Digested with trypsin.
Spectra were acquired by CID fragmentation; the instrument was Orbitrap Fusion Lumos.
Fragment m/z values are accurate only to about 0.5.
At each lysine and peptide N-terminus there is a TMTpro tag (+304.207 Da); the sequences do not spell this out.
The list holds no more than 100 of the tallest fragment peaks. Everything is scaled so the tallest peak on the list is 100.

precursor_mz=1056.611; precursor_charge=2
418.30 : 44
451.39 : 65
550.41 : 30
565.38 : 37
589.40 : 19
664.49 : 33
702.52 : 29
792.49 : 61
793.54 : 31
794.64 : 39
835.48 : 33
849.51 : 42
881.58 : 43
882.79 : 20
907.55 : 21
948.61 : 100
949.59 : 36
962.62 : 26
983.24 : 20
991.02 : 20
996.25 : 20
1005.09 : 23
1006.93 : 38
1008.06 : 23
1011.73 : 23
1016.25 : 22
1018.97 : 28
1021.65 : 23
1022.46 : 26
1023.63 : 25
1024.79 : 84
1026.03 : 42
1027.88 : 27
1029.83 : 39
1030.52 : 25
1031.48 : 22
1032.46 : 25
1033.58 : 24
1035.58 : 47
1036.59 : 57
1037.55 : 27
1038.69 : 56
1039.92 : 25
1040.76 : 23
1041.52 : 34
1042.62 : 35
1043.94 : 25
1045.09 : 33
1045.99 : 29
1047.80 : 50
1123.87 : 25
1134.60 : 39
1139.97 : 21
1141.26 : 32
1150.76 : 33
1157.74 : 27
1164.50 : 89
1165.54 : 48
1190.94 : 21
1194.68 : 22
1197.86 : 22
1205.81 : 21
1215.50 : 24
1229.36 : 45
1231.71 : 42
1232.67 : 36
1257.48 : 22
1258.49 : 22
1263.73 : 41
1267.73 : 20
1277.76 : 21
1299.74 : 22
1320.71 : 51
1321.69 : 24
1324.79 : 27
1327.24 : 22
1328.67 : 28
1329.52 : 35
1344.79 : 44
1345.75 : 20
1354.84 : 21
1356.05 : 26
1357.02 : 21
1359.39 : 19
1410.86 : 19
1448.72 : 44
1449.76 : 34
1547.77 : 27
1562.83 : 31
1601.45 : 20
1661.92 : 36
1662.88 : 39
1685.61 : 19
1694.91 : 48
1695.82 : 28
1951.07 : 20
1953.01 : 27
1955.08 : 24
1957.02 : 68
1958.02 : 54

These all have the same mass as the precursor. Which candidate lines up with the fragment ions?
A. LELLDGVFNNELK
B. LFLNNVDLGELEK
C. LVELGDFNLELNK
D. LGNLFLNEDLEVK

LGNLFLNEDLEVK (D). Matched ions (b and y): 5 for A, 8 for B, 6 for C and 18 for D.

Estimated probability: 0.99
Assignments: 418.30: b1, 451.39: y1, 550.41: y2, 589.40: b3, 702.52: b4, 792.49: y4, 793.54: y4 iso1, 849.51: b5, 907.55: y5, 962.62: b6, 1036.59: y6, 1037.55: y6 iso1, 1047.80: parent-H2O++, 1150.76: y7, 1205.81: b8, 1263.73: y8, 1320.71: b9, 1321.69: b9 iso1, 1410.86: y9, 1562.83: b11, 1661.92: b12, 1662.88: b12 iso1, 1694.91: y12, 1695.82: y12 iso1